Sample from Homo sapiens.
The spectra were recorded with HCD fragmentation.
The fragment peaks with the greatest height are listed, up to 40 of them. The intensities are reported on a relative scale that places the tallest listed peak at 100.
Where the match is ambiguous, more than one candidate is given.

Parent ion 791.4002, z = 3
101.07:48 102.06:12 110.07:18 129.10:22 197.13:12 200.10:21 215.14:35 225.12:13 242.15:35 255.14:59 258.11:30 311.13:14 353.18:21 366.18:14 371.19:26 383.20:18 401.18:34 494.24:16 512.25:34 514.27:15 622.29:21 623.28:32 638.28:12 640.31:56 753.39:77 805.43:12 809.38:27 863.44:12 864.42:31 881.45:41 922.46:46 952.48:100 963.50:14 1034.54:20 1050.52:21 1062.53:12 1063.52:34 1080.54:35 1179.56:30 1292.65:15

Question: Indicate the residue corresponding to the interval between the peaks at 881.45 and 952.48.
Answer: Gap: 71.03 | Match: alanine (A) | Residue mass: 71.04

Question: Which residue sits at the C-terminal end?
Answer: The residue is valine (V).

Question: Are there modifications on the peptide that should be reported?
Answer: Yes, the following: carbamylation on the N-terminus.

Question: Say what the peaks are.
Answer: imm. Q 101.07 | imm. E 102.06 | imm. H 110.07 | internal QA 200.10 | internal IQ 242.15 | y2 255.14 | internal QE 258.11 | internal EIQ-H2O 353.18 | y3-NH3 366.18 | internal EIQ 371.19 | y3 383.20 | y4-H2O 494.24 | y4 512.25 | y5-H2O 622.29 | y5-NH3 623.28 | y5 640.31 | y6 753.39 | b6 809.38 | y7-H2O 863.44 | y7-NH3 864.42 | y7 881.45 | b7 922.46 | y8 952.48 | b8 1050.52 | y9-H2O 1062.53 | y9-NH3 1063.52 | y9 1080.54 | b9 1179.56 | b10 1292.65

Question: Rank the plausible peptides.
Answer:
1) [+43.0058]-KLHEEEIQELQAQIQEQHV (0.98)

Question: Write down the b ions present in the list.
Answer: b6, b7, b8, b9 and b10.

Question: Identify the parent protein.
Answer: Vimentin (VIM, P08670), residues 236 to 254.

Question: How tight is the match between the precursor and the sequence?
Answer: With a calculated m/z of 791.3995, the error comes to +0.8 ppm.